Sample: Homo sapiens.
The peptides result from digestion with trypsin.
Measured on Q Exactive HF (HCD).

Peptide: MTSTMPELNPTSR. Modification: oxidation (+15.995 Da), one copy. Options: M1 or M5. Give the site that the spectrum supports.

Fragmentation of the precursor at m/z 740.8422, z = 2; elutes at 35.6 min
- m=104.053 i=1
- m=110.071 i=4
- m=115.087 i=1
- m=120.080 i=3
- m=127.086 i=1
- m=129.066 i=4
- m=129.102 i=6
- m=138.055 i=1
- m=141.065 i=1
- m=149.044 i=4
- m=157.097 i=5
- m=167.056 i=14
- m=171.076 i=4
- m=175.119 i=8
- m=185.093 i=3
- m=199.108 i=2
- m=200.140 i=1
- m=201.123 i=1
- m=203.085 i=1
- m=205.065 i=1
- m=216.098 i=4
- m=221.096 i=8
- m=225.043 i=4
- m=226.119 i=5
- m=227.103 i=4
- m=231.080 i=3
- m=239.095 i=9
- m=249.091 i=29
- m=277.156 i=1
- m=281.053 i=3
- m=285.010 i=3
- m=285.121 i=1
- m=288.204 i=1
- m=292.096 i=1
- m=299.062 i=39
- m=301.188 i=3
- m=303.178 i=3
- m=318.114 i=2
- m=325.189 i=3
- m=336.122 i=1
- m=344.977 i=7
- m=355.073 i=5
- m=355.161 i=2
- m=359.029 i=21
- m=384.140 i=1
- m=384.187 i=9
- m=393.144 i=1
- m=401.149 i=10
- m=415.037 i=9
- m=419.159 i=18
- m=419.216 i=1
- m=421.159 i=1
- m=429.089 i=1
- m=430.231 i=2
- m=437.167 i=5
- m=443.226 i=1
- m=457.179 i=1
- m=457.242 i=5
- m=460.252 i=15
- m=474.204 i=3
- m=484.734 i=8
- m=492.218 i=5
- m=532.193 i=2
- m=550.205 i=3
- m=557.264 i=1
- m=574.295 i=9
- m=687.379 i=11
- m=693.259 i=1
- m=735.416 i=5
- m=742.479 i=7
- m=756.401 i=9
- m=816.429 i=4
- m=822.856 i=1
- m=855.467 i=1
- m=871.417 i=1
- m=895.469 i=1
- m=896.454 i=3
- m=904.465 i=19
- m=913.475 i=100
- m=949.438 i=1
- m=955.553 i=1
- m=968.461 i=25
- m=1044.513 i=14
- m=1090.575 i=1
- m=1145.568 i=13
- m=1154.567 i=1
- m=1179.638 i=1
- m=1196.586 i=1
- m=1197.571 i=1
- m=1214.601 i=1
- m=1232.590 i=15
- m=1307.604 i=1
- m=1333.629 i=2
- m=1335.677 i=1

Site = M1; peptide = M[+15.9949]TSTMPELNPTSR. b2 at 249.091, y9 at 1044.513 and y11 at 1232.590 will fit M1 but will not fit M5.

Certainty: 99%
Explained peaks: 104.05 M immonium; 175.12 y1; 185.09 b2-CH4SO; 199.11 internal PT; 221.10 a2; 227.10 internal PE; 231.08 b2-H2O; 249.09 b2; 318.11 b3-H2O; 325.19 internal LNP; 336.12 b3; 419.16 b4-H2O; 437.17 b4; 443.23 y4-NH3; 457.24 y8++; 460.25 y4; 550.21 b5-H2O; 557.26 y5-NH3; 574.30 y5; 687.38 y6; 816.43 y7; 895.47 y8-H2O; 896.45 y8-NH3; 913.48 y8; 1044.51 y9; 1145.57 y10; 1214.60 y11-H2O; 1232.59 y11; 1333.63 y12